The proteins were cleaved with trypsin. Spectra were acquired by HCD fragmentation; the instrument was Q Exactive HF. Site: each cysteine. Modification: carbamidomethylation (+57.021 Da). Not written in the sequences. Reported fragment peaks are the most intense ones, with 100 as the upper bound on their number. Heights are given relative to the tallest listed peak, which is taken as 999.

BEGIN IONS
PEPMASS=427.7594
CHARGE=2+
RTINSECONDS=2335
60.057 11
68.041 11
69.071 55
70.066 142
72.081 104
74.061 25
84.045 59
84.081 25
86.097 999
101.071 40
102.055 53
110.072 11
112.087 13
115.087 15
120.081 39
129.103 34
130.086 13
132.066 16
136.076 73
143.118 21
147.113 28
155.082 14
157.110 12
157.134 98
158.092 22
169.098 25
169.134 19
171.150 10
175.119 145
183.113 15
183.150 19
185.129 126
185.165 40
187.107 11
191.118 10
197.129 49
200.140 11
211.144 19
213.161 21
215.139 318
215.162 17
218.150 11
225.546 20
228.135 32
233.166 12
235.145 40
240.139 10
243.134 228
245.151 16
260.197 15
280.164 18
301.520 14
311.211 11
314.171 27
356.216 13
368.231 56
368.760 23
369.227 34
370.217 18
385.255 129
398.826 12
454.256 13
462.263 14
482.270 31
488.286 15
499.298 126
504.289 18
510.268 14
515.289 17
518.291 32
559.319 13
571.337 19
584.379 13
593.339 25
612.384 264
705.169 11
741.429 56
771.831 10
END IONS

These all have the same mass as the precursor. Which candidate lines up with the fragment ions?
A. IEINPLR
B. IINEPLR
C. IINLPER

Answer: A

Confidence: 95%
Peaks accounted for: [(175.119, "y1"), (385.255, "y3"), (499.298, "y4"), (612.384, "y5"), (741.429, "y6"), (243.134, "b2"), (356.216, "b3"), (157.110, "y1-H2O"), (158.092, "y1-NH3"), (368.231, "y3-NH3"), (482.270, "y4-NH3"), (215.139, "a2"), (183.150, "int(PL-CO)"), (200.140, "int(IN-CO)"), (211.144, "int(PL)"), (228.135, "int(IN)"), (70.066, "immonium P"), (84.045, "immonium E-H2O"), (86.097, "immonium L/I"), (102.055, "immonium E"), (112.087, "immonium R-NH3")]